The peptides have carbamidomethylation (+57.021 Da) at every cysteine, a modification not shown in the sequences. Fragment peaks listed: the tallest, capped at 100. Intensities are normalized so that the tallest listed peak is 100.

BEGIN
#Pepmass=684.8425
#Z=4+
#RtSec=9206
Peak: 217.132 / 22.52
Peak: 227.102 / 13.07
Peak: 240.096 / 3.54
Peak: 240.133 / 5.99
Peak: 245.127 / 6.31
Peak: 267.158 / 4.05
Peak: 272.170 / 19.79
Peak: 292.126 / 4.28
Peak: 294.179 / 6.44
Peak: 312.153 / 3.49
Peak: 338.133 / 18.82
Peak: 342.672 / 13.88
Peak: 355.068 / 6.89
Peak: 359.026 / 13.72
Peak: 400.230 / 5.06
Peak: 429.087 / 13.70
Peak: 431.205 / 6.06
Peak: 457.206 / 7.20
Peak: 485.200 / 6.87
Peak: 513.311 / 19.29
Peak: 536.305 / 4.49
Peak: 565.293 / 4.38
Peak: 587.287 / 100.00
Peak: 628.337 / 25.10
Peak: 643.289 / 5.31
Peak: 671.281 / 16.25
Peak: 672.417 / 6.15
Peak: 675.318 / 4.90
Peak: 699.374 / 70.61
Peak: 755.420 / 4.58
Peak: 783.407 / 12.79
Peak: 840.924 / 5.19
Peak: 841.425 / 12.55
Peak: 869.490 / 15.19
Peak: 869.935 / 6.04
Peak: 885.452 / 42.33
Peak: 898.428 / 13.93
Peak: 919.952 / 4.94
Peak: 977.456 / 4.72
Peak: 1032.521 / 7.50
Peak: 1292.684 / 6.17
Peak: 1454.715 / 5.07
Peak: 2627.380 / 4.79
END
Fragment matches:
| m/z | ion |
|---|---|
| 294.179 | y2+ +FK |
| 536.305 | y4+ +EL |
| 840.924 | y13++ |
| 919.952 | y15++ +TG |
| 587.287 | b6+ |
| 342.672 | b7++ +P |
| 783.407 | b8+ +V |
| 898.428 | b9+ +D |
| 267.158 | b2-H2O+ |
| 312.153 | int. PVD |
Rank 1: RQTSGGPVDTGPEYQQELEKELFK
Match confidence: high, 90%
Modifications: none; Intensity explained: 29%; Backbone bonds with an ion: 7 of 23; Residues whose order the peaks leave open: R1-G6, T10-G11, P12-K20, E21-L22, F23-K24

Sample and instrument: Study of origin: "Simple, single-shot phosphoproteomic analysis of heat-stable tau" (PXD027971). Species in the dataset: Macaca mulatta and Rattus norvegicus. Sample details: material: dorsolateral prefrontal cortex; time: 7 years of age; age group: young; extract: heat-stable fraction, total lysate (unenriched). The proteins were cleaved with trypsin. Spectra from Q Exactive.